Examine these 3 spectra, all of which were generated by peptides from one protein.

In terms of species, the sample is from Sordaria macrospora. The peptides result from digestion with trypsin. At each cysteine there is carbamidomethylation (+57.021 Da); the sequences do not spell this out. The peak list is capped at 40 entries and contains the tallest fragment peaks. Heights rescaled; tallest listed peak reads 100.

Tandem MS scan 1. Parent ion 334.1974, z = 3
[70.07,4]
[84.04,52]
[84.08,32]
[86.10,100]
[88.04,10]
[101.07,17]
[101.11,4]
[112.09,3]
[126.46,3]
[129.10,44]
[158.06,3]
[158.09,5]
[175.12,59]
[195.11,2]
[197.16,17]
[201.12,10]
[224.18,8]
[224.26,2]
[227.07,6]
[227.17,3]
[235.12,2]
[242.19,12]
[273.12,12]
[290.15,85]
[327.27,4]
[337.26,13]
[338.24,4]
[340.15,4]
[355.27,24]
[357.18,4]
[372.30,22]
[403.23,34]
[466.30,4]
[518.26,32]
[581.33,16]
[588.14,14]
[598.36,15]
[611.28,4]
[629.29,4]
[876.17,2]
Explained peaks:
y1+ +R 175.12
y2+ +D 290.15
y3+ +I 403.23
y4+ +D 518.26
b2+ +KL 242.19
b3+ +L 355.27
b5+ +QD 598.36
y1-NH3+ 158.09
y2-NH3+ 273.12
y5-NH3+ 629.29
b2-H2O+ 224.18
b3-H2O+ 337.26
b3-NH3+ 338.24
b4-NH3+ 466.30
b5-NH3+ 581.33
a1+ 101.11
a3+ 327.27
internal-LL 227.17
internal-LQD 357.18
imm. Q-NH3 84.04
imm. K-NH3 84.08
imm. L/I 86.10
imm. D 88.04
imm. Q 101.07
imm. R-NH3 112.09
Candidate: KLLQDIDR
Estimated confidence: 99%
Next best: none close

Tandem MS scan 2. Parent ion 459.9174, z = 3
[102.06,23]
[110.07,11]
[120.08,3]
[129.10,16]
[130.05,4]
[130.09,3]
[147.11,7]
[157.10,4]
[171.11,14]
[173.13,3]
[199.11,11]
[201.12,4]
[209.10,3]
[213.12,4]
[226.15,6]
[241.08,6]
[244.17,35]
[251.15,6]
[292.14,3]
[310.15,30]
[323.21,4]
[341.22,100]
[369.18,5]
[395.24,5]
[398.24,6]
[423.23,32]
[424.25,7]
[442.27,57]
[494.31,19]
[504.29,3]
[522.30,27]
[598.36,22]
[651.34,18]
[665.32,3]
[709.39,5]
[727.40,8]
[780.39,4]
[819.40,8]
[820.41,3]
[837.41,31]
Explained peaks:
y1+ +K 147.11
y2+ +P 244.17
y3+ +P 341.22
y3++ 171.11
y4+ +T 442.27
y6+ +GV 598.36
y7+ +E 727.40
b3+ +TAH 310.15
b4+ +L 423.23
b5+ +V 522.30
b6+ +E 651.34
b7+ +E 780.39
b8+ +G 837.41
y1-H2O+ 129.10
y1-NH3+ 130.09
y2-H2O+ 226.15
y3-H2O+ 323.21
y4-H2O+ 424.25
y4-NH3++ 213.12
y7-H2O+ 709.39
b3-H2O+ 292.14
b5-H2O+ 504.29
b8-H2O+ 819.40
a4+ 395.24
a5+ 494.31
internal-GV 157.10
internal-VT-CO 173.13
internal-TP 199.11
internal-VT 201.12
internal-AH 209.10
internal-HL 251.15
imm. E 102.06
imm. H 110.07
Candidate: TAHLVEEGVTPPK
Estimated confidence: 99%
Next best: none close

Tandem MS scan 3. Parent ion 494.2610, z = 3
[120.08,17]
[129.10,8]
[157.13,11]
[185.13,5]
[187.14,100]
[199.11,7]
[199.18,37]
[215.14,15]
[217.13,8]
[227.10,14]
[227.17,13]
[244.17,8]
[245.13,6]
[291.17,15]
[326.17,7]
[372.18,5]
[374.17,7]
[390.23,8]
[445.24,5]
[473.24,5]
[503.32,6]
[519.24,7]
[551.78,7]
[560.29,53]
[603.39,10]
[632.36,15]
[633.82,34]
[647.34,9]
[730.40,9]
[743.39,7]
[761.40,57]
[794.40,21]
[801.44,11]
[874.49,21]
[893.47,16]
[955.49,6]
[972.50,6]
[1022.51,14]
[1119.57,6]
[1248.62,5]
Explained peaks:
y4+ 519.24
y5+ +K 647.34
y6+ +F 794.40
y7+ +V 893.47
y8+ +E 1022.51
y9+ +P 1119.57
y9++ 560.29
y10++ +F 633.82
b2+ +TI 215.14
y9-NH3++ 551.78
y10-H2O+ 1248.62
a2+ 187.14
internal-PE-CO 199.11
internal-FP-CO 217.13
internal-PE 227.10
internal-FP 245.13
internal-PEV 326.17
internal-FPE 374.17
internal-FPEV 473.24
imm. F 120.08
Candidate: TIFPEVFKKDQE
Estimated confidence: 99%
Next best: none close

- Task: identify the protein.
  Pyrimidine 5'-nucleotidase (SMACR_01726, A0A8S9A1U0).

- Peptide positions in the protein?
  KLLQDIDR (110-117), TAHLVEEGVTPPK (205-217), TIFPEVFKKDQE (233-244).

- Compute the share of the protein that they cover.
  Sequence coverage: 33/244 residues, 14%.